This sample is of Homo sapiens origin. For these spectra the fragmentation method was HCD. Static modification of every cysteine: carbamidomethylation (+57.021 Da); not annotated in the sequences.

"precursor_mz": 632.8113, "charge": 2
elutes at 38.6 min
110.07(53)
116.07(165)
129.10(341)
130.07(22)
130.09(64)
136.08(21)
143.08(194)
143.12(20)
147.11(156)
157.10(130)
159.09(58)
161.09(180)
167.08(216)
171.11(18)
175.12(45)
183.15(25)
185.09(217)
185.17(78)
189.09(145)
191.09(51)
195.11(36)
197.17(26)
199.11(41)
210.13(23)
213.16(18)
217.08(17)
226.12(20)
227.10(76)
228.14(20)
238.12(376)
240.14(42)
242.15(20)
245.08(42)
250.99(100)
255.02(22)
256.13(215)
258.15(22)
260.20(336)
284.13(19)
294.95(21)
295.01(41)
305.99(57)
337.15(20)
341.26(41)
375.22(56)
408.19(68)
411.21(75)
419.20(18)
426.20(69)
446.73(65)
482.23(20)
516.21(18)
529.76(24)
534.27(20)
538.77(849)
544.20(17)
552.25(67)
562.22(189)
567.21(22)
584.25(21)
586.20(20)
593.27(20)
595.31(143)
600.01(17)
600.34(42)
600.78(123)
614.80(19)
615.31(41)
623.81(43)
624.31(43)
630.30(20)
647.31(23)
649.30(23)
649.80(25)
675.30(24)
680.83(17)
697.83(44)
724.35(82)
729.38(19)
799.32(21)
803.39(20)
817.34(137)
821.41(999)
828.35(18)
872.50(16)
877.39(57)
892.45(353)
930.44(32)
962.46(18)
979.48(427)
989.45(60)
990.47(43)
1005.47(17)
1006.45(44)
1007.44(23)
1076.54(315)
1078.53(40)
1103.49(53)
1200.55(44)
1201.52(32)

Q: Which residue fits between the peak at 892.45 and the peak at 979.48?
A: The spacing comes out at 87.03. That corresponds to serine (S), residue mass 87.03.

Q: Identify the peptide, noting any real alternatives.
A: {"STPSAPEGYDLK": "99%"}

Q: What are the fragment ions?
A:
y1-H2O 129.10
y1-NH3 130.09
imm Y 136.08
y1 147.11
internal PS-CO 157.10
a2 161.09
internal PS-H2O 167.08
internal TP-CO 171.11
internal PS 185.09
b2 189.09
internal TP 199.11
internal PE 227.10
internal PSA-H2O 238.12
internal PSA 256.13
a3 258.15
y2 260.20
internal PEG 284.13
y3 375.22
y7 2+ 411.21
b5-H2O 426.20
y8 2+ 446.73
internal PSAPE 482.23
y10-H2O 2+ 529.76
y10 2+ 538.77
internal PEGYD 562.22
y5 595.31
prec-H2O 2+ 623.81
prec-H2O 2+ isotope 624.31
internal PEGYDL 675.30
y6 724.35
y7-H2O 803.39
y7 821.41
y8 892.45
y9-NH3 962.46
y9 979.48
y10 1076.54

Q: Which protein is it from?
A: F-box only protein 42 (FBXO42, Q6P3S6), residues 466 to 477.